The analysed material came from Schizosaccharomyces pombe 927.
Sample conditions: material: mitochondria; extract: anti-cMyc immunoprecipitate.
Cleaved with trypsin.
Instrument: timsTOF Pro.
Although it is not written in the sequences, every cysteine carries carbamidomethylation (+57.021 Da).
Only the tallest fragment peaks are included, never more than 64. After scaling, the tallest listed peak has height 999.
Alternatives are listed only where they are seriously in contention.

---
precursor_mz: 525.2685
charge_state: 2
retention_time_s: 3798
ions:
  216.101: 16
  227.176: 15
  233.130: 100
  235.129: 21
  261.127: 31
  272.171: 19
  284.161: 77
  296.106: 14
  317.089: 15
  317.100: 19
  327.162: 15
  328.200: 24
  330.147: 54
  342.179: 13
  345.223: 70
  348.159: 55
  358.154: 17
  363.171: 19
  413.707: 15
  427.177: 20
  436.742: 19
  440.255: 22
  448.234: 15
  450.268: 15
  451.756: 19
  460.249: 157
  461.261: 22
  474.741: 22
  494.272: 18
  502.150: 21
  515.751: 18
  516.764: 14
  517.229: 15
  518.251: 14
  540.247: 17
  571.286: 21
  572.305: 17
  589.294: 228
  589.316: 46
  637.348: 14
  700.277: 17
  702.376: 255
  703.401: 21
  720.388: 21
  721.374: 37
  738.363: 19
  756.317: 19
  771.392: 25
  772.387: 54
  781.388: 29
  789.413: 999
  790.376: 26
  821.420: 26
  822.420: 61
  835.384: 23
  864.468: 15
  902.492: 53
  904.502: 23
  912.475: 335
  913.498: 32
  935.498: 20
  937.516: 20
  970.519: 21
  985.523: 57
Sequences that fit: {"M[+15.9949]ISLEDLGR": "99%"}
PTMs: oxidation on M1
Elemental formula: C43H76N12O16S
Calculated monoisotopic mass: 1048.5223 Da
Bonds covered: 6 of 8
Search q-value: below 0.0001
Taxon: Schizosaccharomyces pombe
Neutral mass: 1048.522 Da
Order not shown by the fragments: L7-R9
Matched peaks: 233.130 is a2+ | 261.127 is b2+ | 284.161 is b3-CH4SO+ | 328.200 is y3-NH3+ | 330.147 is b3-H2O+ | 345.223 is y3+ | 348.159 is b3+ | 451.756 is y8++ | 460.249 is y4+ | 516.764 is precursor-NH3++ | 571.286 is y5-H2O+ | 589.294 is y5+ | 702.376 is y6+ | 771.392 is y7-H2O+ | 772.387 is y7-NH3+ | 789.413 is y7+ | 902.492 is y8+